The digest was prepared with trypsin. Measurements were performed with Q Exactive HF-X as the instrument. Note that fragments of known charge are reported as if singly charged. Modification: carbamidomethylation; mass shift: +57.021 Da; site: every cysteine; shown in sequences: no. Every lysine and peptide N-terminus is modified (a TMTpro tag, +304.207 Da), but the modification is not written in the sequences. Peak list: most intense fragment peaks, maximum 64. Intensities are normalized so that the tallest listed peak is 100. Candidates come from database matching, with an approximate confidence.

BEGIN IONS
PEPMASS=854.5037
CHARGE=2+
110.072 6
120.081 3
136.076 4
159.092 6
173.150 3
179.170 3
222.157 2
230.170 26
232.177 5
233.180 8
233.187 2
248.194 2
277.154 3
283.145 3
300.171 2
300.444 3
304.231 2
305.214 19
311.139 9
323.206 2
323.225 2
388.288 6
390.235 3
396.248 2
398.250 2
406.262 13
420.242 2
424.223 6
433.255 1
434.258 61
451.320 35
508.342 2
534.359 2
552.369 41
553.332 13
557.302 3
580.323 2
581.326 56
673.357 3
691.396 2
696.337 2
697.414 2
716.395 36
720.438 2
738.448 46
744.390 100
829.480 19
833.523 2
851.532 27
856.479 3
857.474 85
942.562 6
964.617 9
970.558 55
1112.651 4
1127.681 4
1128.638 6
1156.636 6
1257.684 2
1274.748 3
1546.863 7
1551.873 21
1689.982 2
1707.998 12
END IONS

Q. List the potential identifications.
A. EFYILWTK (firm, 99%)

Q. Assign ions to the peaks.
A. 451.320 -> y1, 552.369 -> y2, 738.448 -> y3, 851.532 -> y4, 964.617 -> y5, 1127.681 -> y6, 1274.748 -> y7, 434.258 -> b1, 581.326 -> b2, 744.390 -> b3, 857.474 -> b4, 970.558 -> b5, 1156.636 -> b6, 1257.684 -> b7, 534.359 -> y2-18, 720.438 -> y3-18, 833.523 -> y4-18, 406.262 -> a1, 553.332 -> a2, 716.395 -> a3, 829.480 -> a4, 942.562 -> a5, 1128.638 -> a6, 1707.998 -> prec, 277.154 -> internal YI, 283.145 -> internal FY-28, 300.171 -> internal LW, 311.139 -> internal FY, 424.223 -> internal FYI, 120.081 -> Imm-F, 136.076 -> Imm-Y, 159.092 -> Imm-W, 305.214 -> tag ion

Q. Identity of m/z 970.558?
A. The ion observed at m/z 970.558 is b5. It represents the first 5 residues (EFYIL), charge 1+.

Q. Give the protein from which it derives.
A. Calpain-2 catalytic subunit (CAPN2, P17655), residues 596 to 603.

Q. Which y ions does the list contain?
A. y1, y2, y3, y4, y5, y6 and y7.

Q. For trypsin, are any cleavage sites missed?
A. None were missed.